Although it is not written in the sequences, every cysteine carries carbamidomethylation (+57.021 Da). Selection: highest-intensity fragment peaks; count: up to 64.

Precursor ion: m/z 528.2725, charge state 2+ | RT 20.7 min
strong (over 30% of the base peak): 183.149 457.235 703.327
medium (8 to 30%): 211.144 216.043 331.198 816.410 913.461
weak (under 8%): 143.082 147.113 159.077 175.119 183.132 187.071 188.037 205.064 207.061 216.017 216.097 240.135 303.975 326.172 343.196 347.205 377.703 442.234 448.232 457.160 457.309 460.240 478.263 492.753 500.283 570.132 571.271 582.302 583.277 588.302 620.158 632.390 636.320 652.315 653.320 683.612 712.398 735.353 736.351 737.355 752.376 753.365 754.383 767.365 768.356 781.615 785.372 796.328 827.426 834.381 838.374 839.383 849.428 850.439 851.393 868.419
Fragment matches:
143.082: b2
147.113: y1
183.149: PI-28 internal
211.144: PI internal
240.135: b3
326.172: PID internal
331.198: y3
442.234: y4-18
448.232: y8-18^2
457.235: y8^2
460.240: y4
492.753: y9^2
571.271: y5-17
588.302: y5
703.327: y6
816.410: y7
913.461: y8
Proposed sequence: AAPIDQEPSK (prob. 0.99)
Formula: C45H74N12O17
Intensity explained: 64%
Bond coverage: 8 of 9
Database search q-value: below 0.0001
Organism: Bos taurus
Neutral mass: 1054.530 Da
Order not shown by the fragments: P8-S9

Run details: Origin (species): Bos taurus. Experimental condition: material: hypothalamic arcuate nucleus. Digestion protease: trypsin. Spectra were acquired by HCD fragmentation; the instrument was Q Exactive HF.